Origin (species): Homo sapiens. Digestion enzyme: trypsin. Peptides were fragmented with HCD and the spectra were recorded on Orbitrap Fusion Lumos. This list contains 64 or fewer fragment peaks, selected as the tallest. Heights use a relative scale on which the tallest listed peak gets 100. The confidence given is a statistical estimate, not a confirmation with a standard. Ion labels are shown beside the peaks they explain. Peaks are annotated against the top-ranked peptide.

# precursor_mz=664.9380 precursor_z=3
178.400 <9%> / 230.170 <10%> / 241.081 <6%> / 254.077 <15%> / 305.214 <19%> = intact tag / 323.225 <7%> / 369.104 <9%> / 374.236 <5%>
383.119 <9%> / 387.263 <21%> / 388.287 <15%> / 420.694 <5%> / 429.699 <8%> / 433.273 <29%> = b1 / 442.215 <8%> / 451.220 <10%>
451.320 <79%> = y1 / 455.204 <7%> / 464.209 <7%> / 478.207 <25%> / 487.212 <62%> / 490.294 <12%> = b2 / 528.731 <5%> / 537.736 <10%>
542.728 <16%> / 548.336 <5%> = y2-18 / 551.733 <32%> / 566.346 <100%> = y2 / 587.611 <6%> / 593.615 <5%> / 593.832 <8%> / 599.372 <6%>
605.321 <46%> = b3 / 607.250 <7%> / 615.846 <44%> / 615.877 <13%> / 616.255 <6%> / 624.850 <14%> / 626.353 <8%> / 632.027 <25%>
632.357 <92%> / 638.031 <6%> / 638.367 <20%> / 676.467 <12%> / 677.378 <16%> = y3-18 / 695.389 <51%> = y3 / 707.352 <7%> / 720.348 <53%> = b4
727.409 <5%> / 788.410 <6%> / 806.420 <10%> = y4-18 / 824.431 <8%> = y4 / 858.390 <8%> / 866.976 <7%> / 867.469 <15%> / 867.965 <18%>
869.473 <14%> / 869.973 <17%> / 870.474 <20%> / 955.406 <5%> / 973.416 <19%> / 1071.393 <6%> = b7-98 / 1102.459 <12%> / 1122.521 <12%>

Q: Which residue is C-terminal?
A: That is lysine (K).

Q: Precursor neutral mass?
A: Mass (neutral) 1991.792 Da, computed as (m/z − 1.00728) × 3.

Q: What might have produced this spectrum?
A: [TMTpro]-QGDDS[Phospho]S[Phospho]DEEDK[TMTpro]
ID confidence: high

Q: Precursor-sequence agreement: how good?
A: Against the calculated m/z of 664.9371, the error is +1.3 ppm.

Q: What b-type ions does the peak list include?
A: b1, b2, b3 and b4.

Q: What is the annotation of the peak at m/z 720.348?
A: m/z: 720.348 | Ion: b4 | Description: the first 4 residues (QGDD), charge 1+